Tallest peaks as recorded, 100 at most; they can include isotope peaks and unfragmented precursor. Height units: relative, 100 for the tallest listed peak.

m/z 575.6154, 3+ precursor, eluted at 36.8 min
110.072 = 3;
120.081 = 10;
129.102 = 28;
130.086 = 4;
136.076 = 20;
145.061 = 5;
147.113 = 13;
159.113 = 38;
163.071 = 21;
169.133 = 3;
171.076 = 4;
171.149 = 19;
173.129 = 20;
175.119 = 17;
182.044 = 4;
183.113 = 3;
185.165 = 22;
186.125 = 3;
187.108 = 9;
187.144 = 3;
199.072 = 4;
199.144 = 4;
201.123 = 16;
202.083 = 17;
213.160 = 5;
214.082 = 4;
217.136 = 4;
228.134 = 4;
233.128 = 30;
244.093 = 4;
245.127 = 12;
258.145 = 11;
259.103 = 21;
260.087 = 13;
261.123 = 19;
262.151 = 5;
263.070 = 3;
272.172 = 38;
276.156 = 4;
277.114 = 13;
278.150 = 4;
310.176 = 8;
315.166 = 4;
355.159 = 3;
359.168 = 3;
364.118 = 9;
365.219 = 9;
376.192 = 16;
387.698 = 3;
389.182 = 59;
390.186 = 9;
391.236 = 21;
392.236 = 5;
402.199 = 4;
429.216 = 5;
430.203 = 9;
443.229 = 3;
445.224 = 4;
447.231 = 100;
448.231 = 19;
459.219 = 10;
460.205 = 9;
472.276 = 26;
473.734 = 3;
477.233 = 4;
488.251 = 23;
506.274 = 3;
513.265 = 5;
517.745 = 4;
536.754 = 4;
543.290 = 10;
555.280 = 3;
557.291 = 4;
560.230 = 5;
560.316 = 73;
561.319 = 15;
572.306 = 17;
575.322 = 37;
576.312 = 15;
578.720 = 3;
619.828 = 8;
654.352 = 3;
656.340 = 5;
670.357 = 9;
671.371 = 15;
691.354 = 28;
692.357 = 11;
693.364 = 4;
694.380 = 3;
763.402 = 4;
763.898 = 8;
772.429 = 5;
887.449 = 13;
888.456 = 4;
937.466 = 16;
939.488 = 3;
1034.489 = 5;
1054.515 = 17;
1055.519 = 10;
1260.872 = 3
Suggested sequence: KSLDQVTDM(+15.99)MIANSR
How sure: very strong
Calculated monoisotopic mass: 1723.8233 Da | Error: +0.6 ppm | Matched intensity: 33% | Backbone bonds with an ion: 10 of 14 | Protein's organism: Homo sapiens | Observed mass: 1723.824 Da | Residues the ladder does not order: K1-Q5
Fragment ions: 175.119 (y1 +R), 262.151 (y2 +S), 376.192 (y3 +N), 447.231 (y4 +A), 560.316 (y5 +I), 691.354 (y6 +M), 572.306 (b5), 671.371 (b6 +V), 772.429 (b7 +T), 887.449 (b8 +D), 1034.489 (b9 +M(+15.99)), 517.745 (b9^2+), 245.127 (y2-17), 359.168 (y3-17), 429.216 (y4-18), 430.203 (y4-17), 543.290 (y5-17), 555.280 (b5-17), 654.352 (b6-17), 364.118 (int. TDM(+15.99)), 448.231 (y4 iso1), 561.319 (y5 iso1), 692.357 (y6 iso1), 693.364 (y6 iso2), 888.456 (b8 iso1)

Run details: Organism: Homo sapiens. For these spectra the fragmentation method was HCD.